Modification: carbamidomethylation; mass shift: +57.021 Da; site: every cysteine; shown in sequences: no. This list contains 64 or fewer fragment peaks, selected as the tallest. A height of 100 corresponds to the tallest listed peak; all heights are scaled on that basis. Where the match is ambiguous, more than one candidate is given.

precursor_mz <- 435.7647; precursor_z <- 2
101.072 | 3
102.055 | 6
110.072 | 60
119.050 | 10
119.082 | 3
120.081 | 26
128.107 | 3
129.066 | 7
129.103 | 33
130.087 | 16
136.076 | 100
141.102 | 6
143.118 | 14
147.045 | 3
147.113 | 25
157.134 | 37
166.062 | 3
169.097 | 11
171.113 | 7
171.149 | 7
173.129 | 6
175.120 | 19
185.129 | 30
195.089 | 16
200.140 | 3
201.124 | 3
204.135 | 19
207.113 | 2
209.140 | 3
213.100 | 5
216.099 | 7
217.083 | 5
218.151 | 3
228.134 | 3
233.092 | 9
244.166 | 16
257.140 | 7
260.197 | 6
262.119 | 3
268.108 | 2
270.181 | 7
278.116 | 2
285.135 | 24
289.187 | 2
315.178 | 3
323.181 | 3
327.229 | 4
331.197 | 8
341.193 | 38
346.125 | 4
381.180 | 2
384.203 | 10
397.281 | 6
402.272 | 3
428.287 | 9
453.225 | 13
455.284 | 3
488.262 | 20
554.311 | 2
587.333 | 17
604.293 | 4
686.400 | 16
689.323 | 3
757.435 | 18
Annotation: 110.07 H immonium | 341.19 y3 | 157.13 a2 | 129.10 y1-H2O | 185.13 b2 | 120.08 F immonium | 147.11 y1 | 285.14 FH internal | 488.26 y4 | 204.14 y2 | 757.44 y7 | 587.33 y5 | 195.09 HG internal | 686.40 y6 | 130.09 y1-NH3 | 143.12 AV-CO internal | 384.20 VFH internal | 171.11 AV internal | 270.18 AVV internal | 257.14 FH-CO internal | 323.18 y3-H2O
Match: IAVVFHGK
Match confidence: very high, 99%
Elemental formula: C42H67N11O9
Calculated monoisotopic mass: 869.5123 Da
Mass error: +2.9 ppm
Share of listed intensity explained: 58%
Backbone bonds with an ion: 7 of 7
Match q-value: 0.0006
Source protein: ABC transporter domain-containing protein (HMPREF9195_00035, A0AA87NUV6)
Observed mass: 869.515 Da

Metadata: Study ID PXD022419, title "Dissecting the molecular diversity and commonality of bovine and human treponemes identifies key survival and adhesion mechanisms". Recorded for this sample: organism: Treponema sp. T19; material: cell pellet. Proteins were proteolysed with trypsin. Tandem mass spectra were obtained on Q Exactive.